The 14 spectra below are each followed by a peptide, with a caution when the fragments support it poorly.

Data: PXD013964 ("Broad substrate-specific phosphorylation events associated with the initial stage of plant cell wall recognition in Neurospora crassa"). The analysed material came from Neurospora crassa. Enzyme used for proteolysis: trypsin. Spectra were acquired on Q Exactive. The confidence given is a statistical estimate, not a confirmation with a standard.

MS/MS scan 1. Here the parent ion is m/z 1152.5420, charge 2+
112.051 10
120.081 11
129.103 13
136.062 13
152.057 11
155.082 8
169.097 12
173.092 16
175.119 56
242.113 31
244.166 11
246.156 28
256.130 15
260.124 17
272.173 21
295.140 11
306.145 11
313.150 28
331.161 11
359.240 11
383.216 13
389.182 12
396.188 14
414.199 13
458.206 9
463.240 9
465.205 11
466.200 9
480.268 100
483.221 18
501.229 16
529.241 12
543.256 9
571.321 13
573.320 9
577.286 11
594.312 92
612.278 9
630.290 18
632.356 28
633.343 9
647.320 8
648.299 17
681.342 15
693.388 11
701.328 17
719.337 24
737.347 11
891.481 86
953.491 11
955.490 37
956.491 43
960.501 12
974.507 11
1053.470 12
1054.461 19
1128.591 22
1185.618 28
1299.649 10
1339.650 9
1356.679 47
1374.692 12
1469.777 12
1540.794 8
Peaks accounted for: y1 +R = 175.119, y2 +A = 246.156, y3 +H = 383.216, y4 +P = 480.268, y5 +N = 594.312, y8 +PTV = 891.481, b3 +SAT = 260.124, b4 +A = 331.161, b8 = 737.347, y4-NH3 = 463.240, y5-NH3 = 577.286, y9-H3PO4 = 960.501, y11-H3PO4 = 1128.591, y12-H3PO4 = 1185.618, y13-H3PO4 = 1299.649, y14-H3PO4 = 1356.679, y16-H3PO4 = 1540.794, b3-H2O = 242.113, b4-H2O = 313.150, b5-H2O = 414.199, b6-H2O = 501.229, b7-H2O = 648.299, b8-H2O = 719.337, int GP = 155.082, int PA = 169.097, int AT = 173.092, int SFA = 306.145, imm F = 120.081
Peptide: SATATSFAIGNGPAS(ph)PTVNPHAR (0.99)

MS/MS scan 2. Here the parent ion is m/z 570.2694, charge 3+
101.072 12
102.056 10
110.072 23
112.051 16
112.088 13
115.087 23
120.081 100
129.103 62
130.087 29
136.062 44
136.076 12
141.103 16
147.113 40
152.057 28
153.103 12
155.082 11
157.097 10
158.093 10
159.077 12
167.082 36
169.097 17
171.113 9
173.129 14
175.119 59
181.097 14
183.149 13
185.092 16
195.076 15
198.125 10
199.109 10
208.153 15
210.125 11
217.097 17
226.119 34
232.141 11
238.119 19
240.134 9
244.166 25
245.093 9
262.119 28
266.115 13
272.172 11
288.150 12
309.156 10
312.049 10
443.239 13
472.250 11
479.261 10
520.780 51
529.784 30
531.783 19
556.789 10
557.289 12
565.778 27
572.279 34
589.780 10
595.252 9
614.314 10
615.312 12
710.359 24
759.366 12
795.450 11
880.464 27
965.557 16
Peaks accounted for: y1 +K = 147.113, y2 +P = 244.166, y5 +PSS(ph) = 595.252, y10++ = 589.780, b2 +FN = 262.119, y1-H2O = 129.103, y1-NH3 = 130.087, y3-H3PO4++ = 157.097, b2-NH3 = 245.093, imm Q = 101.072, imm E = 102.056, imm F = 120.081
Peptide: FNTPAPQKTEPSS(ph)PK (0.50) / FNTPAPQKTEPS(ph)SPK (0.35)
Localization is not certain.

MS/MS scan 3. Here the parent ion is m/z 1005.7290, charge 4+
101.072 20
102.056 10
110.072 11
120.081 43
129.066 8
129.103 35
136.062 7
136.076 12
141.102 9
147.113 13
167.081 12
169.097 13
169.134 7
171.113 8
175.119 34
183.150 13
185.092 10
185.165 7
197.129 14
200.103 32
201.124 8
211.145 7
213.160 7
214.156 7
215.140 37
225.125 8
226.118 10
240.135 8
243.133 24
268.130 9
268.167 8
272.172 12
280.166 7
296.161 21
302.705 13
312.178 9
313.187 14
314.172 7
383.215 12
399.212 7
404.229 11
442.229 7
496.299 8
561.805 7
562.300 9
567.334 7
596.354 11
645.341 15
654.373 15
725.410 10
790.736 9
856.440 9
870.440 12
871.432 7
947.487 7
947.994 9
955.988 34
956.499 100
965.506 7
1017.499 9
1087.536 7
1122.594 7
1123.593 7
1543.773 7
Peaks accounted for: y1 +R = 175.119, y2 +H = 312.178, y3 +A = 383.215, y4 +L = 496.299, y5 +A = 567.334, y6 +S = 654.373, y7 +A = 725.410, y8 +M = 856.440, b2 +EI = 243.133, b3 +A = 314.172, b4 +Q = 442.229, y15-H3PO4 = 1543.773, b2-H2O = 225.125, b3-H2O = 296.161, a1 = 102.056, a2 = 215.140, int IAQ = 313.187, imm Q = 101.072, imm H = 110.072, imm F = 120.081
Peptide: EIAQPTGDKTAAQFSVSPSTFQSPISSSS(ph)FMASALAHR (0.15) / EIAQPTGDKTAAQFSVSPSTFQSPISSS(ph)SFMASALAHR (0.15) / EIAQPTGDKTAAQFSVSPSTFQSPIS(ph)SSSFMASALAHR (0.15) / EIAQPTGDKTAAQFSVSPSTFQSPISS(ph)SSFMASALAHR (0.10)
Localization is not certain.

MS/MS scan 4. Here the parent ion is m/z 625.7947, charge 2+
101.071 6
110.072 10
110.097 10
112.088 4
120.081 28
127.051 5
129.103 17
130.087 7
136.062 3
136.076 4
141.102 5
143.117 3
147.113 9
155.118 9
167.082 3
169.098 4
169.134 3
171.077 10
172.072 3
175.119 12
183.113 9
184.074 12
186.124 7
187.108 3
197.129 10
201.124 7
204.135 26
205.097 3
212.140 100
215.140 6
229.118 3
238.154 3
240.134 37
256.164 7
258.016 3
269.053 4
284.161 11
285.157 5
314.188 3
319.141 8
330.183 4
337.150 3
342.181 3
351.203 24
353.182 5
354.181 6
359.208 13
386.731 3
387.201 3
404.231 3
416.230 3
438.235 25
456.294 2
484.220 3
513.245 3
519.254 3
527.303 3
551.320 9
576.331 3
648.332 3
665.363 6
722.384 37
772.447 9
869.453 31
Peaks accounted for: y1 +K = 147.113, y2 +G = 204.135, y3 +F = 351.203, y4 +S = 438.235, y5 +L = 551.320, y6 +N = 665.363, y7 +G = 722.384, y8 +F = 869.453, b2 +TS(ph) = 269.053, y1-H2O = 129.103, y1-NH3 = 130.087, y2-H2O = 186.124, y2-NH3 = 187.108, y6-NH3 = 648.332, y7-NH3++ = 353.182, b2-H3PO4 = 171.077, b3-H3PO4 = 284.161, int GNL = 285.157, int FGN = 319.141, imm F = 120.081
Peptide: TS(ph)LFGNLSFGK (0.90) / T(ph)SLFGNLSFGK (0.10)
Localization is not certain.

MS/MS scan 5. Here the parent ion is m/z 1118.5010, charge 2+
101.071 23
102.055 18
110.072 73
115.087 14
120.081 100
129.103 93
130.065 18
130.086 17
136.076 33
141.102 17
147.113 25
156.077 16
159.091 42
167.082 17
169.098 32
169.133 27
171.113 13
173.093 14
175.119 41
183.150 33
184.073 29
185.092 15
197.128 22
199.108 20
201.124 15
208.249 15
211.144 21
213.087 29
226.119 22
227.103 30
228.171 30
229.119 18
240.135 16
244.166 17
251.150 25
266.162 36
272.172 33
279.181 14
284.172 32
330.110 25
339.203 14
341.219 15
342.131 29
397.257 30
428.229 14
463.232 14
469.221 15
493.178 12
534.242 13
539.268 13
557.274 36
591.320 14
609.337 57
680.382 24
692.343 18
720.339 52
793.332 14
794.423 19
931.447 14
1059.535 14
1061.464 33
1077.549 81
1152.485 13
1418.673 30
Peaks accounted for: y1 +K = 147.113, y2 +H = 284.172, y3 +L = 397.257, y5 +PD = 609.337, y7 +NA = 794.423, y9 +PW = 1077.549, y12 +PED = 1418.673, b2 +KV = 228.171, y1-H2O = 129.103, y1-NH3 = 130.086, y2-H2O = 266.162, y5-H2O = 591.320, y9-H2O = 1059.535, b2-NH3 = 211.144, b4-H3PO4 = 428.229, b5-H3PO4 = 557.274, b6-H3PO4 = 720.339, b9-H3PO4 = 1061.464, int AP-CO = 141.102, int AP = 169.098, int DP-CO = 185.092, int PE-CO = 199.108, int DL-CO = 201.124, int DP = 213.087, int PE = 227.103, int DL = 229.119, int LH = 251.150, int PED = 342.131, int PDLH = 463.232, int PWNA = 469.221, imm E = 102.055, imm H = 110.072, imm Y = 136.076, imm W = 159.091
Peptide: KVS(ph)MEYPEDPWNAPDLHK (0.90)

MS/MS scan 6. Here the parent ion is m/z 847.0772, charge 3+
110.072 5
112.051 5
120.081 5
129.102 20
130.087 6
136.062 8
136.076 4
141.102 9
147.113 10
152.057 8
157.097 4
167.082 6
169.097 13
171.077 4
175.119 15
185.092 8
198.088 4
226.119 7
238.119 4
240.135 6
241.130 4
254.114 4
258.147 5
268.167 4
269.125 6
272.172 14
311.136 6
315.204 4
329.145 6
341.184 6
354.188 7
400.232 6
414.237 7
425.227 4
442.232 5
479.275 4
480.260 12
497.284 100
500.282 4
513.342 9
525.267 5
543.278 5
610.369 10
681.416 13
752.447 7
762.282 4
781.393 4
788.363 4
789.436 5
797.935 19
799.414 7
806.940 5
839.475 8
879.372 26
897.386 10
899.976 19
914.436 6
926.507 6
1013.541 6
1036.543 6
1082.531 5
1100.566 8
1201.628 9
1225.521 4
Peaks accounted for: y1 +R = 175.119, y3 +PQ = 400.232, y4 +P = 497.284, y5 +L = 610.369, y7 +AA = 752.447, y8 +S = 839.475, y9 +S = 926.507, y10 +S = 1013.541, y11 +S = 1100.566, y12 +T = 1201.628, b8 = 897.386, b12 = 1225.521, y4-H2O = 479.275, y4-NH3 = 480.260, b3-H3PO4 = 354.188, b4-H3PO4 = 425.227, b8-H3PO4 = 799.414, b8-H2O = 879.372, int PS-CO = 157.097, int PS-H2O = 167.082, int PS = 185.092, int PQ = 226.119, int SGI-H2O = 240.135, int SGI = 258.147, int PSSG = 329.145, int PSSGI = 442.232, int PSSGIT = 543.278
Peptide: RNT(ph)ATSSVPSSGITSSSSAALPPQR (0.45) / RNTATS(ph)SVPSSGITSSSSAALPPQR (0.30) / RNTAT(ph)SSVPSSGITSSSSAALPPQR (0.20) / RNTATSS(ph)VPSSGITSSSSAALPPQR (0.05)
Localization is not certain.

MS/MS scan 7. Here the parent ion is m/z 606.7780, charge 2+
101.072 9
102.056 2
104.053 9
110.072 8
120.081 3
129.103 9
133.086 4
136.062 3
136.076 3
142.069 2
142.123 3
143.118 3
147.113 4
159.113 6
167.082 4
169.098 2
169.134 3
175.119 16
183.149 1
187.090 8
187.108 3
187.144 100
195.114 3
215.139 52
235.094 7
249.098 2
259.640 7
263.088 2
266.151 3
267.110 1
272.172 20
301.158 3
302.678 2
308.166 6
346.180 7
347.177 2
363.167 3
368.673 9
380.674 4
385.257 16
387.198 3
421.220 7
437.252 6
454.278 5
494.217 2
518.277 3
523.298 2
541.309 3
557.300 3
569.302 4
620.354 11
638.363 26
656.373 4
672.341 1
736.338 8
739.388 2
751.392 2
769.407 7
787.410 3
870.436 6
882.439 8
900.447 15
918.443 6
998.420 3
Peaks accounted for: y1 +R = 175.119, y3 +PI = 385.257, y6 +PSS(ph) = 736.338, y6++ = 368.673, y8 +MM = 998.420, b2 +TI = 215.139, b3 +M = 346.180, y4-H3PO4 = 454.278, y5-H3PO4 = 541.309, y6-H3PO4 = 638.363, y7-H3PO4 = 769.407, y8-H3PO4 = 900.447, a2 = 187.144, int MM-CO = 235.094, int MM = 263.088, imm M = 104.053
Peptide: TIMMPSS(ph)PIR (0.95)

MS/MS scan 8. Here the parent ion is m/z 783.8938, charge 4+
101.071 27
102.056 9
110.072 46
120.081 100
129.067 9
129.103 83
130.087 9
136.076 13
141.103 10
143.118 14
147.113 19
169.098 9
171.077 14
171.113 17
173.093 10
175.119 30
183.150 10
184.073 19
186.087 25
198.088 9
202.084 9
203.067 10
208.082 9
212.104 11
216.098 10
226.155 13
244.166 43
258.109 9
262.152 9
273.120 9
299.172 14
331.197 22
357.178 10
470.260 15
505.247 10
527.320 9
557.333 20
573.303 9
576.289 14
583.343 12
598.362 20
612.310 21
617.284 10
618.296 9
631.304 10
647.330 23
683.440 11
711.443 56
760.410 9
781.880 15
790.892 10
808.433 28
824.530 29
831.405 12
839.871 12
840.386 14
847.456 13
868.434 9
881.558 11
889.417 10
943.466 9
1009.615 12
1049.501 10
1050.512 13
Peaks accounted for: y1 +K = 147.113, y2 +P = 244.166, y3 +S = 331.197, y6 +GSH = 612.310, y8 +PV = 808.433, y12++ = 631.304, y16++ = 839.871, y17++ +V = 889.417, b5 = 527.320, b6 +A = 598.362, b7 +I = 711.443, b8 +L = 824.530, b9 +G = 881.558, b10 +Q = 1009.615, y1-H2O = 129.103, y1-NH3 = 130.087, y2-H2O = 226.155, y16-H3PO4++ = 790.892, b3-H2O++ = 141.103, b12-H2O++ = 583.343, int GQS = 273.120, int LGQ = 299.172, int GLDA = 357.178, imm Q = 101.071, imm H = 110.072
Peptide: KLGLDAILGQSSTAVSNTDGKTS(ph)PVGSHSPK (0.70) / KLGLDAILGQSSTAVSNTDGKT(ph)SPVGSHSPK (0.15)
Localization is not certain.

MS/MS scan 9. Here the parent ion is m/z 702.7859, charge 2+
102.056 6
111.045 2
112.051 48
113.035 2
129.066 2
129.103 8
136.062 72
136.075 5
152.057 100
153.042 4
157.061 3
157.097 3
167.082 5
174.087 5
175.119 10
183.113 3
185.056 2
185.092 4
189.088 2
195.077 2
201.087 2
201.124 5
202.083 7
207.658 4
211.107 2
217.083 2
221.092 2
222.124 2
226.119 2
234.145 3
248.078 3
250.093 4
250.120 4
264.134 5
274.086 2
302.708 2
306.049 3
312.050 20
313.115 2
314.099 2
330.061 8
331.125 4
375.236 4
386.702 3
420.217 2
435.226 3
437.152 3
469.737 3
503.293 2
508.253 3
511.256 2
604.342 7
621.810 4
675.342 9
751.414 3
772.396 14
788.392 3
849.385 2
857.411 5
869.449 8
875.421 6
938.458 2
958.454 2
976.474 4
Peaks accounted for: y1 +R = 175.119, y3 +SI = 375.236, y4 +Q = 503.293, y5 +T = 604.342, b2 +NS = 202.083, b3 +E = 331.125, y7-H3PO4 = 788.392, y8-H3PO4 = 875.421, y9-H3PO4 = 976.474, b2-NH3 = 185.056, b3-H2O = 313.115, b3-NH3 = 314.099, a2 = 174.087, imm E = 102.056
Peptide: NSETSS(ph)DTQSIR (0.45) / NSETS(ph)SDTQSIR (0.25) / NSET(ph)SSDTQSIR (0.20)
Localization is not certain.

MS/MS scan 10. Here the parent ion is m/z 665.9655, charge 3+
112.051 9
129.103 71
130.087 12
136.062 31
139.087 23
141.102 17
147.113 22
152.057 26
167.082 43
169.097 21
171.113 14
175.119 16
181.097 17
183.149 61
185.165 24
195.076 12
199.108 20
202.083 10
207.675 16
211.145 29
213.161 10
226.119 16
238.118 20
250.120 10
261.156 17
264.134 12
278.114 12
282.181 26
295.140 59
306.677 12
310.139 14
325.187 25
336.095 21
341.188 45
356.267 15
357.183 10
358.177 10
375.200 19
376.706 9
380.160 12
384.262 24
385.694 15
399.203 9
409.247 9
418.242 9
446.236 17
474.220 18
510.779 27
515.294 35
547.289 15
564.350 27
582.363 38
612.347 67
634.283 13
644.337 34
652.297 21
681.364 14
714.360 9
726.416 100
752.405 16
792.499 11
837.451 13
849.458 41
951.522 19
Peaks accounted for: y1 +R = 175.119, y4 +ATA = 418.242, y5 +P = 515.294, y6 +P = 612.347, y6++ = 306.677, y9++ +PAS(ph) = 474.220, y7-H3PO4 = 681.364, y7-H3PO4++ = 341.188, y8-H3PO4 = 752.405, y8-H3PO4++ = 376.706, y9-H3PO4 = 849.458
Peptide: ASTPETT(ph)PLAPAS(ph)PPATAR (0.45) / AST(ph)PETTPLAPAS(ph)PPATAR (0.20) / ASTPET(ph)TPLAPAS(ph)PPATAR (0.10) / AS(ph)TPETTPLAPAS(ph)PPATAR (0.10)
Localization is not certain.

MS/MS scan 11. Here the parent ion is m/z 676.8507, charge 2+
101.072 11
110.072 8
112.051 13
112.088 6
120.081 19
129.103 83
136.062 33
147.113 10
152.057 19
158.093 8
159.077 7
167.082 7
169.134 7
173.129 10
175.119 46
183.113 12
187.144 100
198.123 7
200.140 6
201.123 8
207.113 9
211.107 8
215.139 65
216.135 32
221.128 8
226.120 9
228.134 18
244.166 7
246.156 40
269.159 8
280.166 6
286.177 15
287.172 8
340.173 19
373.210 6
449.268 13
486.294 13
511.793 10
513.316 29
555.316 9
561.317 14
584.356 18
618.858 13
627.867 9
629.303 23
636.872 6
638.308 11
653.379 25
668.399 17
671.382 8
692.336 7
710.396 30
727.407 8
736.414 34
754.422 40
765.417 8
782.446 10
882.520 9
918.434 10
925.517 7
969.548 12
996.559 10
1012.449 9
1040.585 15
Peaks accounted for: y1 +R = 175.119, y4 +PQL = 513.316, y5 +A = 584.356, b2 +TL = 215.139, b3 +A = 286.177, b4 +S = 373.210, y1-NH3 = 158.093, y6-H3PO4 = 653.379, y7-H3PO4 = 754.422, y8-H3PO4 = 882.520, y9-H3PO4 = 969.548, y10-H3PO4 = 1040.585, b7-H3PO4 = 671.382, a2 = 187.144, parent-H3PO4++ = 627.867, int ASK = 287.172, imm Q = 101.072, imm R-NH3 = 112.088
Peptide: TLASKTS(ph)APQLR (0.85) / TLASKT(ph)SAPQLR (0.10)
Localization is not certain.

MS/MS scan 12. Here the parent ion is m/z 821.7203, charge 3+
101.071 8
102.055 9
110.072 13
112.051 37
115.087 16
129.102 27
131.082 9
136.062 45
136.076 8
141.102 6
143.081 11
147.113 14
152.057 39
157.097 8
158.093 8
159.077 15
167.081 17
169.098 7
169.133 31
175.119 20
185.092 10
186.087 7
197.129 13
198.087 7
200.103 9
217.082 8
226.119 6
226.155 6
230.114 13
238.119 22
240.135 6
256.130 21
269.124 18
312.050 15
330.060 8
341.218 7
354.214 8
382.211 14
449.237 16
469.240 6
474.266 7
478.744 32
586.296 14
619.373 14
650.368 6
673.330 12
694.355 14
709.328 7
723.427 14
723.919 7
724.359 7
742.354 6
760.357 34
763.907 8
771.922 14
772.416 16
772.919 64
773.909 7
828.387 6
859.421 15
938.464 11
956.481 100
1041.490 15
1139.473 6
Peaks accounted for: y1 +K = 147.113, y5 = 449.237, y6 +H = 586.296, y7 +S = 673.330, y8 +S = 760.357, y9 +V = 859.421, y10 +P = 956.481, y10++ = 478.744, b2 +AA = 143.081, b3 +G = 200.103, b11 = 1139.473, y1-H2O = 129.102, y8-H2O = 742.354, y10-H2O = 938.464, b4-H3PO4 = 269.124, b5-H3PO4 = 382.211, b6-H3PO4 = 469.240, b11-H3PO4 = 1041.490, a2 = 115.087, int PSA-H2O = 238.119, int PSA = 256.130, imm E = 102.055, imm H = 110.072
Peptide: AAGS(ph)LSEKEGEPSALPVSSHGGSTK (0.65) / AAGSLS(ph)EKEGEPSALPVSSHGGSTK (0.25) / AAGSLSEKEGEPS(ph)ALPVSSHGGSTK (0.05)
Localization is not certain.

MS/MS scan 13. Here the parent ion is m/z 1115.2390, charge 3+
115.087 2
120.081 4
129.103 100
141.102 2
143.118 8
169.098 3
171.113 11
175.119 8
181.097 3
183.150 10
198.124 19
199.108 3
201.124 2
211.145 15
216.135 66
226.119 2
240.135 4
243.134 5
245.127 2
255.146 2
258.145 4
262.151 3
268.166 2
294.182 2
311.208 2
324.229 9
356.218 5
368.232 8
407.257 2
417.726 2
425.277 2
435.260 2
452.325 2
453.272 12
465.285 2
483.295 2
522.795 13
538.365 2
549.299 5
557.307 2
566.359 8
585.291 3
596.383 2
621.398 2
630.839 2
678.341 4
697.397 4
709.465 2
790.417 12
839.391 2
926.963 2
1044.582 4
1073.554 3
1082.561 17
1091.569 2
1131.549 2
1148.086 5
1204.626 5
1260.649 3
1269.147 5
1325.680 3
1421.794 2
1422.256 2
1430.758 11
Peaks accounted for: y1 +R = 175.119, y2 +S = 262.151, y5 +STV = 549.299, y6 +E = 678.341, y7++ +R = 417.726, y9 +PI = 1044.582, y9++ = 522.795, y20++ = 1131.549, b2 +GL = 171.113, b3 +S = 258.145, b5 +KP = 483.295, b6 +L = 596.383, b7 +L = 709.465, y2-NH3 = 245.127, y10-H3PO4++ = 557.307, y11-H3PO4++ = 630.839, y14-H3PO4++ = 790.417, y17-H3PO4++ = 926.963, y21-H3PO4++ = 1148.086, y22-H3PO4++ = 1204.626, y23-H3PO4++ = 1269.147, y24-H3PO4++ = 1325.680, y26-H3PO4++ = 1430.758, b3-H2O = 240.135, b4-H2O = 368.232, b5-H2O = 465.285, a2 = 143.118, int PLL = 324.229, int LLE = 356.218, int KPLL = 452.325, int PLLE = 453.272, int PLLEL = 566.359, int PTLGTD = 585.291, int PLLELM = 697.397, imm F = 120.081
Peptide: GLSKPLLELMPTLGTDAFTFS(ph)PIRESTVSR (0.99)

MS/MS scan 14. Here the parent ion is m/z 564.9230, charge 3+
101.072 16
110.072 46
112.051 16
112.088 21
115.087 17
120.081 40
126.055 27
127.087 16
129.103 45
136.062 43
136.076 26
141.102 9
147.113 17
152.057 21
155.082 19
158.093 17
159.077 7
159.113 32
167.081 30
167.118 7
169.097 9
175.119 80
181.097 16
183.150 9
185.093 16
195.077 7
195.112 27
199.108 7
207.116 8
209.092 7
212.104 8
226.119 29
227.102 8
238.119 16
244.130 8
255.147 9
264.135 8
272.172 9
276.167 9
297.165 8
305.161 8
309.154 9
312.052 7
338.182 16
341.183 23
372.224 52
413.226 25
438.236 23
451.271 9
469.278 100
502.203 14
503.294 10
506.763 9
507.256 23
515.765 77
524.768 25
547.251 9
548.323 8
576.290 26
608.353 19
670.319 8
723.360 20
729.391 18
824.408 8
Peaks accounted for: y1 +R = 175.119, y2 +T = 276.167, y3 +H = 413.226, y3++ = 207.116, y4 +Y = 576.290, y5 +F = 723.360, y6 +T = 824.408, y1-NH3 = 158.093, b3-H3PO4 = 297.165, imm H = 110.072, imm R-NH3 = 112.088, imm F = 120.081, imm Y = 136.076
Peptide: RGT(ph)GTGTGTTFYHTR (0.40) / RGTGTGT(ph)GTTFYHTR (0.30) / RGTGT(ph)GTGTTFYHTR (0.20) / RGTGTGTGT(ph)TFYHTR (0.10)
Localization is not certain.